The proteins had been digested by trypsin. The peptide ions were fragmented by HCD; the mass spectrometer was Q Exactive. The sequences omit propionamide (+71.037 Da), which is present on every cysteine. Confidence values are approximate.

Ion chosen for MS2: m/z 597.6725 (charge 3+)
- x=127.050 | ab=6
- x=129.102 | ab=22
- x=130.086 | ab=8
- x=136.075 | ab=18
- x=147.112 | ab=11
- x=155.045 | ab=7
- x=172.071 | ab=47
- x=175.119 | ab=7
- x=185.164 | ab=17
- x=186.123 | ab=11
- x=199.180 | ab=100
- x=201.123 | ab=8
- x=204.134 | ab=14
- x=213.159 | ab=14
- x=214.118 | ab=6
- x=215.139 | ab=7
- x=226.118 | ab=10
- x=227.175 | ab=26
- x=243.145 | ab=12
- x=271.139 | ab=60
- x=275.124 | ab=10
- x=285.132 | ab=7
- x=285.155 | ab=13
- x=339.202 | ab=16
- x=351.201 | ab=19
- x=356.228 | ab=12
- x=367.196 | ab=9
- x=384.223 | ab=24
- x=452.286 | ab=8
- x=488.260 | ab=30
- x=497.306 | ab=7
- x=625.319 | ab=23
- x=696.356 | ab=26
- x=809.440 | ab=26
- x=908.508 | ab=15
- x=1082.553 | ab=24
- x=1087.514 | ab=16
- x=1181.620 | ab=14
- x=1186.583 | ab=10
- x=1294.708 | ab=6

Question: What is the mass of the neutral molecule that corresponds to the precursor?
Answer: Multiplying (m/z − 1.00728) by 3 gives a neutral mass of 1789.996 Da.

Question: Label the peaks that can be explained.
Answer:
a(2): 199.180
int(GNV): 271.139
int(GN): 172.071
y(4): 488.260
y(7): 809.440
b(2): 227.175
y(6): 696.356
int(LGNV): 384.223
y(9): 1082.553
y(5): 625.319
y(1)-H2O: 129.102
y(3): 351.201
int(VL-CO): 185.164
y(8): 908.508
y(2): 204.134
int(VL): 213.159
y(10): 1181.620
int(LGN): 285.155
y(1): 147.112
y(2)-H2O: 186.123
int(HH): 275.124
y(1)-NH3: 130.086
int(HF): 285.132
b(5): 497.306
y(11): 1294.708
int(NV): 214.118

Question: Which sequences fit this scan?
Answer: LLGNVLVCVLAHHFGK
Estimated confidence: high

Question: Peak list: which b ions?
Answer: b2 and b5.

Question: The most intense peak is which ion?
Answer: The peak at m/z 199.180 is a(2): the first 2 residues (LL), charge 1+, minus CO.